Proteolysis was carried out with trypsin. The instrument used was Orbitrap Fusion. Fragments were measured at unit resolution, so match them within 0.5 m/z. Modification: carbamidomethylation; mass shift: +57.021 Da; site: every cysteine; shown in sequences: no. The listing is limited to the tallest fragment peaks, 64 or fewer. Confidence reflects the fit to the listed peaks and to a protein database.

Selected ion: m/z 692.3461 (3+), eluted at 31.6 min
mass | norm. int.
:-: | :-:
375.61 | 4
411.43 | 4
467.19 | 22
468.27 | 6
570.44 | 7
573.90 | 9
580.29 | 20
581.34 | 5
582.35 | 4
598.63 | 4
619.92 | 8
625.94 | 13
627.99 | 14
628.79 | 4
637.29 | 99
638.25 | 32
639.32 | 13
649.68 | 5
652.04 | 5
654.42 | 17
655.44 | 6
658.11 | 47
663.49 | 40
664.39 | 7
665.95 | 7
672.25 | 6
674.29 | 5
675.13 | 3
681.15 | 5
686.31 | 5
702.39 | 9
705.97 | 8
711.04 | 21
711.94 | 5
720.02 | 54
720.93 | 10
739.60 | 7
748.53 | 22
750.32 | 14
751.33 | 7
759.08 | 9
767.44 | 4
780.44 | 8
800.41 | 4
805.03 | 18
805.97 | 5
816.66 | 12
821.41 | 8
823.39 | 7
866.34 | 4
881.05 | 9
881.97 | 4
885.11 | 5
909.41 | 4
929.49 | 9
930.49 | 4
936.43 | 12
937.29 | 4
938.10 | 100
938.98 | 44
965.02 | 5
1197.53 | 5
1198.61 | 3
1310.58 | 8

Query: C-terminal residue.
K, that is, lysine.

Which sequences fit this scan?
TVNEDLKEPLDALGICCK (99%)

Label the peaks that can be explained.
467.19 y3; 468.27 y3 M+1; 570.44 b10++; 573.90 y10++; 580.29 y4; 581.34 y4 M+1; 625.94 y16+++; 627.99 b11++; 637.29 y5; 638.25 y5 M+1; 654.42 b12-H2O++ or b6-H2O; 663.49 b12++; 672.25 b6; 702.39 y12++; 711.04 b13-H2O++; 720.02 b13++; 748.53 b14++; 750.32 y6; 751.33 y6 M+1; 759.08 y13++; 800.41 b7; 805.03 b15++; 816.66 y14++; 821.41 y7; 881.05 y15++; 885.11 b16++; 929.49 b8; 930.49 b8 M+1; 936.43 y8; 937.29 y8 M+1; 938.10 y16++; 965.02 b17++

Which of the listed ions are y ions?
y3, y4, y5, y6, y7, y8, y10, y12, y13, y14, y15 and y16.

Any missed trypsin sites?
The missed-cleavage count is 1, with no cut after K7.

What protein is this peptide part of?
Uncharacterized protein (B2M23_18505, A0AAC9QYF8), residues 40 to 57.

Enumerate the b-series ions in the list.
b6, b7, b8, b10, b11, b12, b13, b14, b15, b16 and b17.